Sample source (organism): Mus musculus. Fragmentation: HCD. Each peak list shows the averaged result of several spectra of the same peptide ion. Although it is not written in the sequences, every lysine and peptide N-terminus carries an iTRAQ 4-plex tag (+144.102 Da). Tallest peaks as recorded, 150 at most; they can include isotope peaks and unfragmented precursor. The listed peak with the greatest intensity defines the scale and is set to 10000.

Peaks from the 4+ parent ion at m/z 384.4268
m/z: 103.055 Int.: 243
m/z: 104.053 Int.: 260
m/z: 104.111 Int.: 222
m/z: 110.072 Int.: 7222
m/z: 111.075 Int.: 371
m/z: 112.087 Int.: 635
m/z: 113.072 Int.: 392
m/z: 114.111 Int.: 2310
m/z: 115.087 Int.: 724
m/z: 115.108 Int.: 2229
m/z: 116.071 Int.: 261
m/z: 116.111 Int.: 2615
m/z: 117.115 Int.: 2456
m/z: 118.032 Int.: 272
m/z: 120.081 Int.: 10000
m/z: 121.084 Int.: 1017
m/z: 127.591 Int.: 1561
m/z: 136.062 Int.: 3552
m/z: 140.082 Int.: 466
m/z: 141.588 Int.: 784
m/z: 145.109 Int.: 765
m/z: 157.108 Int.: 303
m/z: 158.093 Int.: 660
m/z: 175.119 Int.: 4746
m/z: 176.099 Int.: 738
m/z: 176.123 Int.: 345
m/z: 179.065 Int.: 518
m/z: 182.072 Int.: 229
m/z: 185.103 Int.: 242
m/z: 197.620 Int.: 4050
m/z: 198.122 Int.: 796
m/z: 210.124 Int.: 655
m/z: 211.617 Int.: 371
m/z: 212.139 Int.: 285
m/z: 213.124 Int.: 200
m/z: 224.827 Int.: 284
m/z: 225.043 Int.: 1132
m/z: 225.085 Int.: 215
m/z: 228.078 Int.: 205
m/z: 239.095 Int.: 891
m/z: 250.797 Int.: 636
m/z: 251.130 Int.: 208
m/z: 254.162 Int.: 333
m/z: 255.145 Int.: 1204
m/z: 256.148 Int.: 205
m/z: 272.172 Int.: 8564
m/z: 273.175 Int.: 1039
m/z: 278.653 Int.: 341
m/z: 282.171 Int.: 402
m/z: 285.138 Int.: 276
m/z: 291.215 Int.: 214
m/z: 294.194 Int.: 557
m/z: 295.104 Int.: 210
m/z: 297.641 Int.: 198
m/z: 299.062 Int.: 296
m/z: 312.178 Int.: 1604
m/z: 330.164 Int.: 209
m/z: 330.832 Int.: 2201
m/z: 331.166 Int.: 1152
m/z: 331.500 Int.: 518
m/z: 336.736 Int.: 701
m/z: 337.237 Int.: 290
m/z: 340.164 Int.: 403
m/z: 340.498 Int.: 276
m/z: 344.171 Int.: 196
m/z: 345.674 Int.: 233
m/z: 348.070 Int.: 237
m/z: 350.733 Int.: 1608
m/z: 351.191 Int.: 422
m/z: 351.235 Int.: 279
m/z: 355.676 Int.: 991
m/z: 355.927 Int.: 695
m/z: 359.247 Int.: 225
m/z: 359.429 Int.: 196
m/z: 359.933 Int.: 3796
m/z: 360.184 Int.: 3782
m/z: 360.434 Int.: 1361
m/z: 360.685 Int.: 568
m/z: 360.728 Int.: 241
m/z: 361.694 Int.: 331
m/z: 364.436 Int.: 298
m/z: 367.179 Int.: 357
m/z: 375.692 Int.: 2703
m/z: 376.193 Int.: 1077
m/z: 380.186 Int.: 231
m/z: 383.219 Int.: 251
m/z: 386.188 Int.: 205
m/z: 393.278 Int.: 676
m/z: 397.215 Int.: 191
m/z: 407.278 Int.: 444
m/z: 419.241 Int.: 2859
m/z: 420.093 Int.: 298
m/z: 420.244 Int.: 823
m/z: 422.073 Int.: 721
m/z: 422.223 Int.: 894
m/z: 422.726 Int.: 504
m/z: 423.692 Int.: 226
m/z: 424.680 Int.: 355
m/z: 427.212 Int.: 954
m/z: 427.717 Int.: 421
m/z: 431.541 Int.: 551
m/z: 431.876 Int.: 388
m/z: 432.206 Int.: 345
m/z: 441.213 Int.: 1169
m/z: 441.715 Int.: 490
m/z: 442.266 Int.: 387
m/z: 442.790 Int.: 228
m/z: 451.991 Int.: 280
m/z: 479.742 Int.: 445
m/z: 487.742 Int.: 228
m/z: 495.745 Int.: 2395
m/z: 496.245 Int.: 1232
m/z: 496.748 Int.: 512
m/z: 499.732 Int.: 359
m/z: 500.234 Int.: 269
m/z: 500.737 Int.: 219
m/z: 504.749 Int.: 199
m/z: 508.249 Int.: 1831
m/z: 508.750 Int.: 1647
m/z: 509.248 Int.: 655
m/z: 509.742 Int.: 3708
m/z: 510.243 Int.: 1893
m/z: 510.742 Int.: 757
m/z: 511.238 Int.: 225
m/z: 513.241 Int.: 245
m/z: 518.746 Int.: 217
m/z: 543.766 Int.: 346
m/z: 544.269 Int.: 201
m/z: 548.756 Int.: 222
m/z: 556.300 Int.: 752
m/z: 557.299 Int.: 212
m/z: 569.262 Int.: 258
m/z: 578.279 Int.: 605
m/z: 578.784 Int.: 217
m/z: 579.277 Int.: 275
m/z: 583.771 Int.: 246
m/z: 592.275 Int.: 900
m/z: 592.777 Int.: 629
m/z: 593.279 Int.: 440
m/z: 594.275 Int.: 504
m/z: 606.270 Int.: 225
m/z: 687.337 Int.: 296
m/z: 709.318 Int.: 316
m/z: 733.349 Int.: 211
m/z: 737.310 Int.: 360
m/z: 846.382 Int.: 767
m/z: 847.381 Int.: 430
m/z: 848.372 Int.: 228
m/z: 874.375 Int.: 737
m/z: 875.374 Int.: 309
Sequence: HS[+79.9663]AGDRMHFPR [0.99]
Calculated monoisotopic mass: 1533.6782 Da
Source protein: Inactive tyrosine-protein kinase 7 (Ptk7, Q8BKG3)
Species: Mus musculus
Order not shown by the fragments: none
Assignments: 104.053 Imm-M, 110.072 Imm-H, 111.075 Imm-H M+1, 112.087 Imm-R-17, 114.111 reporter ion, 115.108 reporter ion, 116.111 reporter ion, 117.115 reporter ion, 120.081 Imm-F, 121.084 Imm-F M+1, 141.588 b1^2, 145.109 intact tag, 157.108 y1-18, 158.093 y1-17, 175.119 y1, 176.099 b2-98^2, 176.123 y1 M+1, 210.124 y3^2, 211.617 b3-98^2, 225.085 b2^2, 254.162 y2-18, 255.145 y2-17, 256.148 y2-17 M+1, 272.172 y2, 273.175 y2 M+1, 278.653 y4^2, 282.171 b1, 285.138 int HF, 297.641 b5-98^2, 344.171 y5^2, 351.191 b2-98, 359.933 precursor-98^4, 360.184 precursor-98^4 M+1, 360.434 precursor-98^4 M+2, 360.685 precursor-98^4 M+3, 375.692 b6-98^2, 376.193 b6-98^2 M+1, 419.241 y3, 420.244 y3 M+1, 422.223 y6^2, 422.726 y6^2 M+1, 424.680 b6^2, 441.213 b7-98^2, 441.715 b7-98^2 M+1, 479.742 y7^2, 499.732 y8-17^2, 500.234 y8-17^2 M+1, 500.737 y8-17^2 M+2, 508.249 y8^2, 508.750 y8^2 M+1, 509.248 y8^2 M+2, 509.742 b8-98^2, 510.243 b8-98^2 M+1, 510.742 b8-98^2 M+2, 511.238 b8-98^2 M+3, 543.766 y9^2, 544.269 y9^2 M+1, 556.300 y4, 557.299 y4 M+1, 578.279 y10-98^2, 578.784 y10-98^2 M+1, 579.277 y10-98^2 M+2, 594.275 b5-98, 687.337 y5